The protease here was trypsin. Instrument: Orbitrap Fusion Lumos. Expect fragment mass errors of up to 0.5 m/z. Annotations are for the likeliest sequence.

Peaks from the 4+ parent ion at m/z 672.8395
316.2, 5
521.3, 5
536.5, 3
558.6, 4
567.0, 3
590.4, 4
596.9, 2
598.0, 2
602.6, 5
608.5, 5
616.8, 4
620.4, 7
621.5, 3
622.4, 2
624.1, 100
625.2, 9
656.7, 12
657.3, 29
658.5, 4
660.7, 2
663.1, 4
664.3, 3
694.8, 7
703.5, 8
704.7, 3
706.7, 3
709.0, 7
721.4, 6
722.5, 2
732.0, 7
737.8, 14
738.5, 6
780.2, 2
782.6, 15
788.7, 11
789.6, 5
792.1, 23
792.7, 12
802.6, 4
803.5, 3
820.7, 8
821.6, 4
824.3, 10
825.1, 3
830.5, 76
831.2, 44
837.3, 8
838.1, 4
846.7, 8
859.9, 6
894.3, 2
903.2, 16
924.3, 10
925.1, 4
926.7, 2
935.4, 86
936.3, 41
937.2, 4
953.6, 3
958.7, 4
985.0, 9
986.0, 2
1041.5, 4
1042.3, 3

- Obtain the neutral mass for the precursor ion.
  By the relation M = (m/z − 1.00728) × 4, M is 2687.329 Da.

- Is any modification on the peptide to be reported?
  Yes, list oxidation on M11.

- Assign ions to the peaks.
  316.2 is b3; 656.7 is y18 3+ or b18-H2O 3+; 703.5 is y6; 704.7 is y6 M+1; 721.4 is b6; 722.5 is b6 M+1; 737.8 is y20 3+ or b20 3+; 792.1 is y21 3+; 830.5 is y22 3+; 837.3 is y15 2+; 935.4 is y17 2+

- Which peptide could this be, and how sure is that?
  SLDYELVPVNM[Oxidation]AAGEHKDPQFLAK (almost certain)